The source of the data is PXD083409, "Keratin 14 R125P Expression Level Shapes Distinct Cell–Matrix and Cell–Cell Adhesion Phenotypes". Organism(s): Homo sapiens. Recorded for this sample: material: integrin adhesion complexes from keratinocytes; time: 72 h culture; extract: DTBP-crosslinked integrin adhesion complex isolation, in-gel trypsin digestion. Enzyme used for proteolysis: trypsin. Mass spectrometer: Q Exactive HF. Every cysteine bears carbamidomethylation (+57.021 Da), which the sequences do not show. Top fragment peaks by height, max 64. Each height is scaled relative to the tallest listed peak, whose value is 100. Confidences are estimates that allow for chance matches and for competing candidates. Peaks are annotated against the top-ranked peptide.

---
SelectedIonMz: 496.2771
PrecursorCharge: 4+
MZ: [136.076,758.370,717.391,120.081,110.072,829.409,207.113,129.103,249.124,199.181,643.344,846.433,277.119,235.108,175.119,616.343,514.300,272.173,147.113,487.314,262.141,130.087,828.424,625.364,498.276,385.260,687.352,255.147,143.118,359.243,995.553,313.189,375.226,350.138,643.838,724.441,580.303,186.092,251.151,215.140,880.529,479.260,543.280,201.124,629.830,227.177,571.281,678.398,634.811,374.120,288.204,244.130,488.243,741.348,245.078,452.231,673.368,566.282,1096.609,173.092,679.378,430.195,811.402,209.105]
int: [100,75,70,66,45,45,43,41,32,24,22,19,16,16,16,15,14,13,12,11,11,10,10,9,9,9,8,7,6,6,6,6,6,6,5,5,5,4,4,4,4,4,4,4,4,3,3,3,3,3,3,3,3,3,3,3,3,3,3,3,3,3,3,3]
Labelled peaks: 147.113 y1 +K, 262.141 y2 +D, 375.226 y3 +I, 625.364 y5 +HL, 313.189 y5^2+, 724.441 y6 +V, 880.529 y8 +GV, 995.553 y9 +N[+0.9840], 498.276 y9^2+, 1096.609 y10 +T, 543.280 y15^3+, 227.177 b2 +LL, 678.398 b6, 580.303 b11^2+, 629.830 b12^2+ +V, 679.378 b13^2+ +V, 129.103 y1-H2O, 130.087 y1-NH3, 244.130 y2-H2O, 199.181 a2, 452.231 internal KADH, 479.260 internal HLID, 110.072 Imm-H
Plausible peptides: {"LLKADHHATN[+0.9840]GVVHLIDK": "99%"}
Modifications: deamidation on N10
Matched intensity: 25%
Cleavages seen: 12 of 17
Source protein: Transforming growth factor-beta-induced protein ig-h3 (TGFBI, Q15582)
Position in protein: 217-234
Taxon: Homo sapiens
Order taken from the database: A4-H6, H7-A8, H14-L15